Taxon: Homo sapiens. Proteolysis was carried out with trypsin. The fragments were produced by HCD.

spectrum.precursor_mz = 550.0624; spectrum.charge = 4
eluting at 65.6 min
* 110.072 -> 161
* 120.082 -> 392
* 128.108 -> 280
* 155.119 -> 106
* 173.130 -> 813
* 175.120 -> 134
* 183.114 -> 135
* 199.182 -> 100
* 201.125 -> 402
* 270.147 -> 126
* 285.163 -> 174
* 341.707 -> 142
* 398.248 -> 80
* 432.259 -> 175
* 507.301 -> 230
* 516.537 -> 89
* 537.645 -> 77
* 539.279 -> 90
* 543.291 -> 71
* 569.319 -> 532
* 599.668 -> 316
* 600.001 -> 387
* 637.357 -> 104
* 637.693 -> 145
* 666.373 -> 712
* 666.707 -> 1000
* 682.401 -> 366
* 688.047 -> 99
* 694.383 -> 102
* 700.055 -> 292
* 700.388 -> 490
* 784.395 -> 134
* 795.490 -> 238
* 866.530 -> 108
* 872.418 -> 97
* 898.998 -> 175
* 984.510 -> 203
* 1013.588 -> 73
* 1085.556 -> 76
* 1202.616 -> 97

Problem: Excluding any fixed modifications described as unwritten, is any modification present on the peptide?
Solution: No, none to report.

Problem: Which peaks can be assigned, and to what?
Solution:
* 110.072 = Imm-H
* 120.082 = Imm-F
* 173.130 = a2
* 175.120 = y1
* 183.114 = b2-H2O
* 201.125 = b2
* 270.147 = b3-H2O
* 285.163 = y4(2+)
* 341.707 = y5(2+)
* 398.248 = y6(2+)
* 432.259 = y3
* 507.301 = y8(2+)
* 537.645 = y13(3+)
* 569.319 = y4
* 599.668 = y15(3+)
* 600.001 = y15(3+) M+1
* 637.357 = y16(3+)
* 637.693 = y16(3+) M+1
* 666.373 = y17(3+)
* 666.707 = y17(3+) M+1
* 682.401 = y5
* 700.055 = y18(3+)
* 700.388 = y18(3+) M+1
* 795.490 = y6
* 866.530 = y7
* 898.998 = y15(2+)
* 1013.588 = y8

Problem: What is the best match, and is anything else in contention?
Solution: VTSIADRLNVDFALIHKER [almost certain, 99%]

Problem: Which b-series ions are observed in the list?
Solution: b2.